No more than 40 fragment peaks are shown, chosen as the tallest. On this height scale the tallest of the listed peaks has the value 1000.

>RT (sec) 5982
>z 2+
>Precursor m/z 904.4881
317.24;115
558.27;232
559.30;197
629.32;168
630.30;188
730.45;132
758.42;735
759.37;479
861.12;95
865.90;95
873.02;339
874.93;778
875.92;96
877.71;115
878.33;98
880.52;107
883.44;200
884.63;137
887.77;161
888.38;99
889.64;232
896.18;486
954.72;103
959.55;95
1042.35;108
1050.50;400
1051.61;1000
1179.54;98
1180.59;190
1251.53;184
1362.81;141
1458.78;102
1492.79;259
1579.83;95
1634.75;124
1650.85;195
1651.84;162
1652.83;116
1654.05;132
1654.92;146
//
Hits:
#1 [TMT6plex]-SLQAEPWFFGAIGR [0.90]
Elemental formula: C83[13C]4H127N20[15N]O21
Theoretical neutral mass: 1806.9620 Da
Intensity explained: 21%
Cleavages seen: 4 of 13
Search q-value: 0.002
From protein: Tyrosine-protein kinase FRK (FRK, P42685)
Assignments:
ion	m/z
b1	317.24
b3	558.27
b4	629.32
a5	730.45
b5	758.42
y9	1050.50
y10	1179.54

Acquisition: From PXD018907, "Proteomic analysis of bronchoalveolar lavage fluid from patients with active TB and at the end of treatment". Species: Homo sapiens. Sample details: material: bronchoalveolar lavage fluid supernatant; mixed groups: active TB pretreatment and end of treatment in one TMT set; extract: albumin and IgG depleted, C18 StageTip fractionated peptides; fraction: fraction 8. Protease for the digest: trypsin. Which instrument and fragmentation? Orbitrap Fusion Lumos and CID. Fragment tolerance: 0.5 m/z.